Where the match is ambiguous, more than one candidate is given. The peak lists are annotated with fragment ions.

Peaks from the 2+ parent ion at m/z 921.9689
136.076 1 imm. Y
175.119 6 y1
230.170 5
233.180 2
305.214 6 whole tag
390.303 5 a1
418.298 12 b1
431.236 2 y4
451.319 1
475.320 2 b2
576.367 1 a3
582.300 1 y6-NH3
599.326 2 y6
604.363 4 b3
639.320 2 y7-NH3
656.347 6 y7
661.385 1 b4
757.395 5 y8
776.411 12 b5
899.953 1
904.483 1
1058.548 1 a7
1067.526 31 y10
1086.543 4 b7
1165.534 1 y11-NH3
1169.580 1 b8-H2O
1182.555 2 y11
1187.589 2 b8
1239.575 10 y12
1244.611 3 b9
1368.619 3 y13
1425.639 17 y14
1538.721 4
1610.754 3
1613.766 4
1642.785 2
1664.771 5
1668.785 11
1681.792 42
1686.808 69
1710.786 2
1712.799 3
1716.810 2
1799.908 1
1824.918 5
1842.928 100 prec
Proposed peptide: (tmtpro)-LGEGDFYTGPAGQAR (very high)
Calculated monoisotopic mass: 1841.9233 Da
Precursor mass error: -0.0 ppm
Bond coverage: 10 of 14
Taxon: Python bivittatus
Neutral mass: 1841.923 Da

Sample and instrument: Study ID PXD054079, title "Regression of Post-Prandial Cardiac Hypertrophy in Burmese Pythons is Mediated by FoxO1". The biological source of the sample is Python bivittatus. Sample conditions: material: heart ventricle tissue; mixed: pooled feeding timepoints (TMT multiplex). The sample was digested using trypsin. Instrument: Q Exactive HF-X. The peak lists were processed by MaxQuant, which moves fragments of known charge to their 1+ m/z.